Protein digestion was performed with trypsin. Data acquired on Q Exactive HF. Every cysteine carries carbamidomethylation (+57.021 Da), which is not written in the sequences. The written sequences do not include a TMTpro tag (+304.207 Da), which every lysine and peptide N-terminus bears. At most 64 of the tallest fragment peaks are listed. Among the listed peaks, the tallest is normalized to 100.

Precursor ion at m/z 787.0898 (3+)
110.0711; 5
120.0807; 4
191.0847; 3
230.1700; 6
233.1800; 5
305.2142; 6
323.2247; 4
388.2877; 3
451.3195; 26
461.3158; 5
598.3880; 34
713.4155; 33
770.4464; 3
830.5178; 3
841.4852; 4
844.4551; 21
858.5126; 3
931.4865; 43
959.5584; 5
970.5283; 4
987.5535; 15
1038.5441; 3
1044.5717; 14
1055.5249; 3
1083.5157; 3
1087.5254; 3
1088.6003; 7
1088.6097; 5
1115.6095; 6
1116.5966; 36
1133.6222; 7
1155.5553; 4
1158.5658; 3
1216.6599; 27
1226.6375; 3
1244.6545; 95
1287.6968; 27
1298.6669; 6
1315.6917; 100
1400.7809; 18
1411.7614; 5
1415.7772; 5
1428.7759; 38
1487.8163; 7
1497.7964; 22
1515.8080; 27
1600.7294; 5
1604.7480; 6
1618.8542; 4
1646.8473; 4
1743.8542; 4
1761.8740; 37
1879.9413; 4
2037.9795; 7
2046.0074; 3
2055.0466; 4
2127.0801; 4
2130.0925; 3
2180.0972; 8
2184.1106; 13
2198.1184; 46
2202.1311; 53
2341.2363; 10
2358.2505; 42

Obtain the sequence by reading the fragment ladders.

Neutral precursor mass: 2358.248 Da, from m/z 787.0898 at charge 3+.

Reading the y ions from the C-terminus, with water plus a proton (19.018) as the start:
y1 451.3195: +432.3017 = K(+304.21)
y2 598.3880: +147.0685 = F
y3 713.4155: +115.0275 = D
y4 844.4551: +131.0396 = M
y5 931.4865: +87.0314 = S
y6 1044.5717: +113.0852 = L/I
y7 1115.6095: +71.0378 = A
MH+ - last y ion: 1243.65 = residues left unassigned

Stepping through the b ions from the N-terminus, beginning from a proton (1.007):
b1 461.3158: +460.3085 = R with the terminal +304.21
b ion 858.5126: +397.1968 = residues left unassigned
b ion 987.5535: +129.0409 = E
b ion 1116.5966: +129.0431 = E
b ion 1244.6545: +128.0579 = Q
b ion 1315.6917: +71.0372 = A
b ion 1428.7759: +113.0842 = L/I
b ion 1515.8080: +87.0321 = S
b ion 1646.8473: +131.0393 = M
b ion 1761.8740: +115.0267 = D
Difference between MH+ less water and the last b ion: 579.37 = a gap consistent with F + K(+304.21)

These steps get as far as R[397.1968]EEQALSMDFK, leaving the gaps open. Read L as L or I.

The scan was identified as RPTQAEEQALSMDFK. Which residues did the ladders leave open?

397.1968 = PTQA (calculated 397.196)
Calculated mass 2358.250 Da; observed 2358.248 Da.

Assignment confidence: 99%
Annotation: 120.08 (imm. F), 305.21 (cleaved tag), 451.32 (y1), 461.32 (b1), 598.39 (y2), 713.42 (y3), 770.45 (b4-NH3), 830.52 (a5), 841.49 (b5-NH3), 844.46 (y4), 858.51 (b5), 931.49 (y5), 959.56 (a6), 970.53 (b6-NH3), 987.55 (b6), 1044.57 (y6), 1088.60 (a7), 1115.61 (y7), 1116.60 (b7), 1216.66 (a8), 1226.64 (b8-H2O), 1244.65 (b8), 1287.70 (a9), 1298.67 (b9-NH3), 1315.69 (b9), 1400.78 (a10), 1411.76 (b10-NH3), 1428.78 (b10), 1487.82 (a11), 1497.80 (b11-H2O), 1515.81 (b11), 1618.85 (a12), 1646.85 (b12), 1743.85 (b13-H2O), 1761.87 (b13)